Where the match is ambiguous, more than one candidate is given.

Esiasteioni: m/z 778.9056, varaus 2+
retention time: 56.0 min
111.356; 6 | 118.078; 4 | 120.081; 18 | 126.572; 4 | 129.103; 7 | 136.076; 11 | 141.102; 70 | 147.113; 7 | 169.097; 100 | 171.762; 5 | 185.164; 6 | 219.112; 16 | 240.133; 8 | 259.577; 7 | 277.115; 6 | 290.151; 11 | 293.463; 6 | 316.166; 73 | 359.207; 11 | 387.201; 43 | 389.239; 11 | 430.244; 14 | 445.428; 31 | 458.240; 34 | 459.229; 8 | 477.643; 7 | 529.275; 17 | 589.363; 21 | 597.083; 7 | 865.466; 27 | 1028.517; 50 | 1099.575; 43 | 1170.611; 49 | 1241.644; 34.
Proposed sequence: PAFAAAYFESLLEK
ID confidence: 99%
Modified residues: none
Elemental formula: C75H109N15O21
Theoretical neutral mass: 1555.7922 Da
Matched intensity: 86%
Cleavages seen: 9 of 13
Protein match: Sperm surface protein Sp17 (SPA17, Q15506)
Position in protein: 36-49
Taxon: Homo sapiens
Neutral mass: 1555.797 Da
Residues whose order the peaks leave open: P1-A2, F8-E9, S10-L11, L12-E13
Peak assignments:
111.356; 6 "n/a" | 118.078; 4 "n/a" | 120.081; 18 "imm F" | 126.572; 4 "n/a" | 129.103; 7 "y(1)-H2O" | 136.076; 11 "imm Y" | 141.102; 70 "a(2)" | 147.113; 7 "y(1)" | 169.097; 100 "b(2)" | 171.762; 5 "n/a" | 185.164; 6 "n/a" | 219.112; 16 "internal AF" | 240.133; 8 "n/a" | 259.577; 7 "n/a" | 277.115; 6 "n/a" | 290.151; 11 "internal AFA" | 293.463; 6 "n/a" | 316.166; 73 "b(3)" | 359.207; 11 "a(4)" | 387.201; 43 "b(4)" | 389.239; 11 "y(3)" | 430.244; 14 "a(5)" | 445.428; 31 "n/a" | 458.240; 34 "b(5)" | 459.229; 8 "n/a" | 477.643; 7 "n/a" | 529.275; 17 "b(6)" | 589.363; 21 "y(5)" | 597.083; 7 "n/a" | 865.466; 27 "y(7)" | 1028.517; 50 "y(8)" | 1099.575; 43 "y(9)" | 1170.611; 49 "y(10)" | 1241.644; 34 "y(11)".

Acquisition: The sample under study is from Homo sapiens. MS2 fragmentation method: HCD.